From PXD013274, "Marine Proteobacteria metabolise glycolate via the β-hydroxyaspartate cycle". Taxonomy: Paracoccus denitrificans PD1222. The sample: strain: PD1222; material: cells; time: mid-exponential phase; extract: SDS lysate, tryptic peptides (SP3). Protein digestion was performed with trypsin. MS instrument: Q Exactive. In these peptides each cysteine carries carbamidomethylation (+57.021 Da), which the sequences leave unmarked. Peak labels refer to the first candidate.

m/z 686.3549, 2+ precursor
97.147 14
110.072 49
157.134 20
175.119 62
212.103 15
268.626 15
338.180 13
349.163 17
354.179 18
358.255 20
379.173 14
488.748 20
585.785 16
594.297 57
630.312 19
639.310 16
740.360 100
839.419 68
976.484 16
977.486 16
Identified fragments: 110.072 [imm(H)], 157.134 [a(2)+], 175.119 [y(1)+], 212.103 [internal PN], 338.180 [internal HVT], 349.163 [internal PNH], 488.748 [y(8)++], 585.785 [y(10)-NH3++], 594.297 [y(10)++], 639.310 [y(5)+], 740.360 [y(6)+], 839.419 [y(7)+], 976.484 [y(8)+], 977.486 [y(8)+ isotope]
Sequence: LAPNHVTTAYER
Confidence in the match: almost certain, 99%
Other contenders: n/a
Elemental formula: C60H94N18O19; Error: +0.7 ppm; Taxon: Paracoccus denitrificans; Measured neutral mass: 1370.695 Da